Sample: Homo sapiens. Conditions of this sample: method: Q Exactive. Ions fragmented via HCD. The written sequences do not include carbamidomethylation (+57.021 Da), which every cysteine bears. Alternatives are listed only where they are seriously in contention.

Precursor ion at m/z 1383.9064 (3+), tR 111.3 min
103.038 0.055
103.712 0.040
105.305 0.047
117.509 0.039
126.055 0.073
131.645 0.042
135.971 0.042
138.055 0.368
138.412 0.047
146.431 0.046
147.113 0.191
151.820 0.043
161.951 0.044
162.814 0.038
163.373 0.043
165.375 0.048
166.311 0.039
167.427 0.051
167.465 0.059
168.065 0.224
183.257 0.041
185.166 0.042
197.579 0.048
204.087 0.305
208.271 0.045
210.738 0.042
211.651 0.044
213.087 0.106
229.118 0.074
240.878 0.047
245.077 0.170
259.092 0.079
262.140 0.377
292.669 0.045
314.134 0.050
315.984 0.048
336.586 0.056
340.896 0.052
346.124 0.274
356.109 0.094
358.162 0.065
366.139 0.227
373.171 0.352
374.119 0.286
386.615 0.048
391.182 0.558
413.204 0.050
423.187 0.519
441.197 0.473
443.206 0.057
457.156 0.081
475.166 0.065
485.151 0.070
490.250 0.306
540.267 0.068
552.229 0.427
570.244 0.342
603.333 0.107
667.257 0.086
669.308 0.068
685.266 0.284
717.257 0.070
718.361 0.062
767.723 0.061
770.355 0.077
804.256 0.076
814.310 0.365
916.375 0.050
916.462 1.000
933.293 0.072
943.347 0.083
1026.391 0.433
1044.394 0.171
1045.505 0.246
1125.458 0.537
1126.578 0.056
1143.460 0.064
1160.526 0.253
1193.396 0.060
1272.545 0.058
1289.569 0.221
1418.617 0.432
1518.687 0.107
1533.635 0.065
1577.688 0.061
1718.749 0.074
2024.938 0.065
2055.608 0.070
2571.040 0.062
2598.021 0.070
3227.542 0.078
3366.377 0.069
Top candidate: [Gln->pyro-Glu]-QDLTEDEETVEDSIIEDEDDEAEVEEDEPTDLVEDK (0.99)
PTMs: cyclisation to pyroglutamate on the N-terminus; Chemical formula: C169H257N37O84; Precursor mass error: -0.1 ppm; Source protein: Translocon-associated protein subunit alpha (SSR1, P43307); Protein positions: 33-68; Observed mass: 4148.697 Da; Stretches of unproven order: Q1-T4, E11-V24, P29-T30
Interpreted peaks: 147.113 -> y1 | 229.118 -> int DL | 245.077 -> int ED | 259.092 -> int EE | 262.140 -> y2 | 314.134 -> int PTD | 346.124 -> int TED | 356.109 -> int EDE-H2O | 358.162 -> int IED | 373.171 -> y3-H2O | 374.119 -> int EDE | 391.182 -> y3 | 413.204 -> a4 | 423.187 -> b4-H2O | 441.197 -> b4 | 475.166 -> int TEDE | 490.250 -> y4 | 552.229 -> b5-H2O | 570.244 -> b5 | 603.333 -> y5 | 667.257 -> b6-H2O | 685.266 -> b6 | 718.361 -> y6 | 814.310 -> b7 | 916.462 -> y8 | 943.347 -> b8 | 1026.391 -> b9-H2O | 1044.394 -> b9 | 1045.505 -> y9 | 1125.458 -> b10-H2O | 1143.460 -> b10 | 1160.526 -> y10 | 1272.545 -> y11-NH3 | 1289.569 -> y11 | 1418.617 -> y12